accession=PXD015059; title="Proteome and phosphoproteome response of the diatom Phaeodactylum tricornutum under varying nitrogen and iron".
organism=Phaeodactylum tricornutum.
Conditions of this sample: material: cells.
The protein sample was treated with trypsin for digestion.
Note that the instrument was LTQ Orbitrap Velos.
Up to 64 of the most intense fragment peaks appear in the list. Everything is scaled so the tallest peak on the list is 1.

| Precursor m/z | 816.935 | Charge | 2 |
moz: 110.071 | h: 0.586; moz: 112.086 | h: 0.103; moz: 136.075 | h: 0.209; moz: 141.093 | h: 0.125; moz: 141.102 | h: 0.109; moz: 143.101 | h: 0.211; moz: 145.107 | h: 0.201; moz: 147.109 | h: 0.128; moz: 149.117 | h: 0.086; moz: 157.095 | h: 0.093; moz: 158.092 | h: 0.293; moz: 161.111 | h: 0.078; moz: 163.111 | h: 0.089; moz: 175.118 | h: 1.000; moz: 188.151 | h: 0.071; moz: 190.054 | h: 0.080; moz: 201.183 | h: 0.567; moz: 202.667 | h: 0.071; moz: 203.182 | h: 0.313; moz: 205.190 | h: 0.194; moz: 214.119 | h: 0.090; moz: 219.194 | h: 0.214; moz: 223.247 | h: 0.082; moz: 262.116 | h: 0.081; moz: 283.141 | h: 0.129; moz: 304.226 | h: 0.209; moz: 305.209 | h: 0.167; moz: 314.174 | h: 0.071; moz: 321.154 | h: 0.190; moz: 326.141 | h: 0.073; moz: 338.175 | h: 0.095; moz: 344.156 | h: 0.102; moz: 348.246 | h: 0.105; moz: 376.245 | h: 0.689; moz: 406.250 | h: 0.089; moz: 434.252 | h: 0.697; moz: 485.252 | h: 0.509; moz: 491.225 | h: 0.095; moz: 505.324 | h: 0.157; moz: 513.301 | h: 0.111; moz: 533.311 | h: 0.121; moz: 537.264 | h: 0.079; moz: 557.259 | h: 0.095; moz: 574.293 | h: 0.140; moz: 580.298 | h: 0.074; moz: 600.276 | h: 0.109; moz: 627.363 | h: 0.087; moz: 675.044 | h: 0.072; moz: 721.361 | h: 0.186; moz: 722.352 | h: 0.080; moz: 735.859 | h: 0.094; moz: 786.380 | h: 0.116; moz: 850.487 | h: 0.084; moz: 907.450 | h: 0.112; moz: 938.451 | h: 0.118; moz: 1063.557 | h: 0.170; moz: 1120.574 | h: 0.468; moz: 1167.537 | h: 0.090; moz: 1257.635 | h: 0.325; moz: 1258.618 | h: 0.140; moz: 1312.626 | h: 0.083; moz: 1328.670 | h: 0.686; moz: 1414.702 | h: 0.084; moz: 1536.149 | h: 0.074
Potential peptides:
* (itraq8)-AHGGVSVFGGVGER - secure
Mods: an iTRAQ 8-plex tag on the N-terminus | Matched intensity: 38% | Backbone bonds with an ion: 8 of 13 | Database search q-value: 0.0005 | From protein: ATP synthase subunit beta, chloroplastic (atpB, A0T0D2) | Protein positions: 176-189 | Species: Phaeodactylum tricornutum
Matched peaks: 175.118 y1, 574.293 y6, 721.361 y7, 907.450 y9, 1063.557 y11, 1120.574 y12, 1257.635 y13, 376.245 b1, 513.301 b2, 627.363 b4, 158.092 y1-17, 344.156 y3-17, 557.259 y6-17, 214.119 int GGV, 262.116 int FGG, 110.071 immonium H, 112.086 immonium R-17